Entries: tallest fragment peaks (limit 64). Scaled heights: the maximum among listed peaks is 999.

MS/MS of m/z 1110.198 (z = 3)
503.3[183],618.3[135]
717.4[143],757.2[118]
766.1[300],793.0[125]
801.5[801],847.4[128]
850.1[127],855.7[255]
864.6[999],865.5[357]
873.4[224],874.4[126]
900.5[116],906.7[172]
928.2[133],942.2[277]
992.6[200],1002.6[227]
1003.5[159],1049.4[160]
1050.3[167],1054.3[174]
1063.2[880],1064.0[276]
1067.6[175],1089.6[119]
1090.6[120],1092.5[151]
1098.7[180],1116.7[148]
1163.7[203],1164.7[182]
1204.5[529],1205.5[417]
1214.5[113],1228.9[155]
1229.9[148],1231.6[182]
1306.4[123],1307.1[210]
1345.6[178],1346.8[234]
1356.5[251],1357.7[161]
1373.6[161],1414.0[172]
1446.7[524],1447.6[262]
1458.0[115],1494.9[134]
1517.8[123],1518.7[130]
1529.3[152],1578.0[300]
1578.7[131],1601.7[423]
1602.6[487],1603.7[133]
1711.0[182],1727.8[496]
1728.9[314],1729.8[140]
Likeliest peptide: WHISHADLEDPATGAPLATNDNEGVVDSAAVR
Assignment confidence: 98%
PTMs: none | Chemical formula: C142H218N42O51 | Intensity explained: 68% | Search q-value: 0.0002
Ions assigned:
503.3[183] <y5+>,618.3[135] <y6+>
717.4[143] <y7+>,757.2[118] <?>
766.1[300] <b14++>,793.0[125] <?>
801.5[801] <b15++>,847.4[128] <b7+>
850.1[127] <b16++>,855.7[255] <?>
864.6[999] <y17++>,865.5[357] <?>
873.4[224] <y9+>,874.4[126] <y9+ isotope>
900.5[116] <?>,906.7[172] <b17++>
928.2[133] <?>,942.2[277] <b18++>
992.6[200] <b19++>,1002.6[227] <y10+>
1003.5[159] <y10+ isotope>,1049.4[160] <b20++>
1050.3[167] <?>,1054.3[174] <?>
1063.2[880] <y22++>,1064.0[276] <?>
1067.6[175] <?>,1089.6[119] <b9+>
1090.6[120] <?>,1092.5[151] <?>
1098.7[180] <?>,1116.7[148] <y11+>
1163.7[203] <?>,1164.7[182] <?>
1204.5[529] <b10+>,1205.5[417] <b10+ isotope>
1214.5[113] <y12-NH3+>,1228.9[155] <b23++>
1229.9[148] <?>,1231.6[182] <y12+>
1306.4[123] <b25++>,1307.1[210] <?>
1345.6[178] <y13+>,1346.8[234] <?>
1356.5[251] <b26++>,1357.7[161] <?>
1373.6[161] <?>,1414.0[172] <b27++>
1446.7[524] <y14+ or y29++>,1447.6[262] <?>
1458.0[115] <?>,1494.9[134] <?>
1517.8[123] <y15+>,1518.7[130] <y15+ isotope>
1529.3[152] <?>,1578.0[300] <b31++>
1578.7[131] <?>,1601.7[423] <b15+>
1602.6[487] <b15+ isotope>,1603.7[133] <?>
1711.0[182] <?>,1727.8[496] <y17+>
1728.9[314] <y17+ isotope>,1729.8[140] <?>

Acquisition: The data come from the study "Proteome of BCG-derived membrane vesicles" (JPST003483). The analysed material came from Mycobacterium tuberculosis variant bovis BCG. The sample: strain: BCG; material: membrane vesicles; extract: SDS-PAGE in-gel tryptic digest. Cleavage enzyme: trypsin. Data acquired on LTQ Orbitrap Velos Pro. Fragments were measured at unit resolution, so match them within 0.5 m/z.